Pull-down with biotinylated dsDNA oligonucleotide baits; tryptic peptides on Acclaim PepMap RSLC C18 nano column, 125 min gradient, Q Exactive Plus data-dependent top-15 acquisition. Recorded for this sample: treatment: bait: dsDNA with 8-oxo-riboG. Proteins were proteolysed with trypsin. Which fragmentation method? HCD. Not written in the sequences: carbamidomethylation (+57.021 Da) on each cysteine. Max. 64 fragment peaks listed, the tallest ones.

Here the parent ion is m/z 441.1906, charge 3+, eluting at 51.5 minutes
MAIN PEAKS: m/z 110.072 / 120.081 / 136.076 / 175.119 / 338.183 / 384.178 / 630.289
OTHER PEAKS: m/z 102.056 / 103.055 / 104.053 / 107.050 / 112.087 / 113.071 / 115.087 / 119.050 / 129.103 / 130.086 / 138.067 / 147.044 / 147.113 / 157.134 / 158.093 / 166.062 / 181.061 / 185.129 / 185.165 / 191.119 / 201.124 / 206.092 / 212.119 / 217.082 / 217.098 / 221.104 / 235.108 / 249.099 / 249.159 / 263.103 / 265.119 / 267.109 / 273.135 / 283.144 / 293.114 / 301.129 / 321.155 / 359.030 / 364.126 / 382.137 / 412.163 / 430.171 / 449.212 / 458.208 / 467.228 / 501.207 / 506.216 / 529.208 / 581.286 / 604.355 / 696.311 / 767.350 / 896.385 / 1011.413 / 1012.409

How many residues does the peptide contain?
9 residues long.

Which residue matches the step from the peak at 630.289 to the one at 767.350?
Peak-to-peak difference 137.061; matches histidine (H), residue mass 137.059.

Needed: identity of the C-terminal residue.
Arginine, written R.

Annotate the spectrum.
mz,ion
175.12,y1 +R
338.18,y2 +Y
467.23,y3 +E
630.29,y4 +Y
767.35,y5 +H
384.18,y5++
896.39,y6 +E
1011.41,y7 +D
506.22,y7++
158.09,y1-NH3
321.16,y2-NH3
449.21,y3-H2O
283.14,a2
235.11,internal-FD-CO
249.10,internal-EH-H2O
263.10,internal-FD
265.12,internal-YE-CO
267.11,internal-EH
273.14,internal-HY-CO
293.11,internal-YE
301.13,internal-HY
364.13,internal-DEH-H2O
382.14,internal-DEH
412.16,internal-EHY-H2O
430.17,internal-EHY
529.21,internal-FDEH
102.06,immonium E
110.07,immonium H
112.09,immonium R-NH3
120.08,immonium F
136.08,immonium Y
1012.41,y7 isotope

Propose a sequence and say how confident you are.
1) YFDEHYEYR, near certain, 99%

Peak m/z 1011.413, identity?
m/z 1011.413, ion y7, the last 7 residues (DEHYEYR), charge 1+.

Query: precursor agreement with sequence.
That is an error of +6.7 ppm, since the calculated m/z is 441.1876.